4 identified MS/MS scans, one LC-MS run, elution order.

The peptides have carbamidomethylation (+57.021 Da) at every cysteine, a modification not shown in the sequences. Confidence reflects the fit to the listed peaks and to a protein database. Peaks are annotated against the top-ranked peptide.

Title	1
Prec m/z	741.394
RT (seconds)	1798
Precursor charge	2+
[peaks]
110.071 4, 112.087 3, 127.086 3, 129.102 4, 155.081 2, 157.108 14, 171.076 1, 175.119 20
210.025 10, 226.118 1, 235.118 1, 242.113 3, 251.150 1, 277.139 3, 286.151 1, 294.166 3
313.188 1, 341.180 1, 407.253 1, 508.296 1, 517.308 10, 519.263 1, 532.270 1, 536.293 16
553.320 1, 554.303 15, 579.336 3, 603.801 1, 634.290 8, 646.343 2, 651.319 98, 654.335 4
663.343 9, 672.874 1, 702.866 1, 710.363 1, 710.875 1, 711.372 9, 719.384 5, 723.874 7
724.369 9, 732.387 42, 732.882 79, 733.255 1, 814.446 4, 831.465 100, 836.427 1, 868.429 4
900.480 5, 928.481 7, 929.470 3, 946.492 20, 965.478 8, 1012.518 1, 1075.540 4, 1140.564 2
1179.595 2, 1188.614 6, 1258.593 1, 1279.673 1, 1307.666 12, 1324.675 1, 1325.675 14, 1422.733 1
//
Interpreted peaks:
175.12  y1
517.31  y4
646.34  y5
831.47  y7
946.49  y8
1075.54  y9
1188.61  y10
1325.68  y11
663.34  y11^2
294.17  b2
407.25  b3
536.29  b4
651.32  b5
836.43  b7
965.48  b8
1179.60  b10
1307.67  b11
654.34  b11^2
157.11  y1-H2O
286.15  y2-NH3
814.45  y7-NH3
928.48  y8-H2O
929.47  y8-NH3
277.14  b2-NH3
519.26  b4-NH3
634.29  b5-NH3
508.30  a4
1279.67  a11
732.39  p-H2O^2
732.88  p-NH3^2
251.15  internal HL
110.07  imm H
112.09  imm R-NH3
Rank 1: RHLEN(deam)GKETLQR
Estimated confidence: very strong

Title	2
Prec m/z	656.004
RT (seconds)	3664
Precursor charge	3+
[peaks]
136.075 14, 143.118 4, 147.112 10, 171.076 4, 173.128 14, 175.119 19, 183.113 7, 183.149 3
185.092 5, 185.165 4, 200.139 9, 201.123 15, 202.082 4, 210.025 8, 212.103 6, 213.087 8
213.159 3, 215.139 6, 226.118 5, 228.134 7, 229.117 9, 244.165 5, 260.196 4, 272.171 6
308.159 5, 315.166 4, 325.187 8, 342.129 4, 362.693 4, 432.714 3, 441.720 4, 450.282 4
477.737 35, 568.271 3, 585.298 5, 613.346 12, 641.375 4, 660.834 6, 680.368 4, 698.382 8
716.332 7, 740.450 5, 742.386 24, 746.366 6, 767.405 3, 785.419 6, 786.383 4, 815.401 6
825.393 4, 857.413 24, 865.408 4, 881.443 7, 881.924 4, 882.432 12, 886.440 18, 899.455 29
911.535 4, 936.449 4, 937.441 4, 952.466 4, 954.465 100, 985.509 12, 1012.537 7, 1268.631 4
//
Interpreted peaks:
175.12  y1
450.28  y3
613.35  y4
742.39  y5
857.41  y6
954.47  y7
477.74  y7^2
1268.63  y10
229.12  b2
585.30  b5
698.38  b6
785.42  b7
899.46  b8
1012.54  b9
362.69  y5-H2O^2
936.45  y7-H2O
937.44  y7-NH3
568.27  b5-NH3
680.37  b6-H2O
767.41  b7-H2O
881.44  b8-H2O
882.43  b8-NH3
441.72  b8-NH3^2
201.12  a2
315.17  a3
185.09  internal PD-CO
200.14  internal NI-CO
202.08  internal SN
213.09  internal PD
228.13  internal NI
325.19  internal NIP
342.13  internal PDE
136.08  imm Y
Rank 1: LDNNKISNIPDEYFKR
Estimated confidence: very strong

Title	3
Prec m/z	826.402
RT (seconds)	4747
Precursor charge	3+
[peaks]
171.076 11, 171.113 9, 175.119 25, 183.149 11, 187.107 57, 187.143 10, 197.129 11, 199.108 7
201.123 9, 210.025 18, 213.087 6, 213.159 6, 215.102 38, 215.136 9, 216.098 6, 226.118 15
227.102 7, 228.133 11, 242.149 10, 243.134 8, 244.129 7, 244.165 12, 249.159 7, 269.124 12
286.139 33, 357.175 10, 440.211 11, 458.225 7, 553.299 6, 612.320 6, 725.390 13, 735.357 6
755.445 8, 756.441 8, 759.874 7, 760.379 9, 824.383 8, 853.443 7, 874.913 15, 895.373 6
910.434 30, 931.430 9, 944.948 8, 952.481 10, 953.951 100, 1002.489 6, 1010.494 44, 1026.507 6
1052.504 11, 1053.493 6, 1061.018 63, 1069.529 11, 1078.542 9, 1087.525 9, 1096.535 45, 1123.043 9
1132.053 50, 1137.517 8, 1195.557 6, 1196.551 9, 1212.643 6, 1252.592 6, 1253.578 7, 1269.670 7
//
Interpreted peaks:
175.12  y1
759.87  y12^2
874.91  y14^2
910.43  y15^2
953.95  y16^2
1010.49  y17^2
1061.02  y18^2
1096.54  y19^2
1132.05  y20^2
215.10  b2
286.14  b3
357.18  b4
458.23  b5
944.95  y16-H2O^2
1052.50  y18-NH3^2
1087.53  y19-H2O^2
1123.04  y20-H2O^2
440.21  b5-H2O
553.30  b6-H2O
187.11  a2
171.11  internal VA
187.14  internal TI-CO
197.13  internal TI-H2O
201.12  internal IS
215.14  internal TI
226.12  internal AAT-H2O
242.15  internal VAA
243.13  internal EL
244.13  internal AAT
760.38  y12^2 13C
Rank 1: DVAATISATETLSEEEQEELRR
Estimated confidence: strong

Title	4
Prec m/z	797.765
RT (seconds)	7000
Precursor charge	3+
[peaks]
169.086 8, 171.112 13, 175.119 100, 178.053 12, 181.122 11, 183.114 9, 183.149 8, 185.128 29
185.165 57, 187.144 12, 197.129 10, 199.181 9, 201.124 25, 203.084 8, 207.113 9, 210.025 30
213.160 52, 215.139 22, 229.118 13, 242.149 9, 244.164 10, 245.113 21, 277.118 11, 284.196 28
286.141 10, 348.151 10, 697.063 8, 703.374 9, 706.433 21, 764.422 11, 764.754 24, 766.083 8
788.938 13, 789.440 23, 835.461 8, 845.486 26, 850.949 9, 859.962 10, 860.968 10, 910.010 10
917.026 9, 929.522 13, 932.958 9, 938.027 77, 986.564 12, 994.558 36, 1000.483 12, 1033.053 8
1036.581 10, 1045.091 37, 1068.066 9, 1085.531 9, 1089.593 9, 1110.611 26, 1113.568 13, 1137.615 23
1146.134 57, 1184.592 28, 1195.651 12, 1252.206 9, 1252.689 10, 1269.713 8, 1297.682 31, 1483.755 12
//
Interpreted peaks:
175.12  y1
788.94  y11^2
845.49  y12^2
938.03  y14^2
994.56  y15^2
1045.09  y16^2
697.06  y16^3
1110.61  y17^2
1146.13  y18^2
764.42  y18^3
171.11  b2
835.46  y6-H2O
929.52  y14-NH3^2
1036.58  y16-NH3^2
1137.62  y18-NH3^2
764.75  y18^3 13C
789.44  y11^2 13C
Rank 1: VAMTLGQIYYLKRFFEVRR selected as M+1
Estimated confidence: strong

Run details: The sample was obtained from Homo sapiens. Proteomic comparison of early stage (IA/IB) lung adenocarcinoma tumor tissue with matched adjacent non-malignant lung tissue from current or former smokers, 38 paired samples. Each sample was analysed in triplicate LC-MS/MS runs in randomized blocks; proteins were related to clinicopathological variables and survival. Experimental condition: material: lung tissue; clinical group: lung adenocarcinoma tumor; method: nanoLC-MS/MS, Q Exactive Plus, data-dependent, label-free. Which fragmentation method? HCD.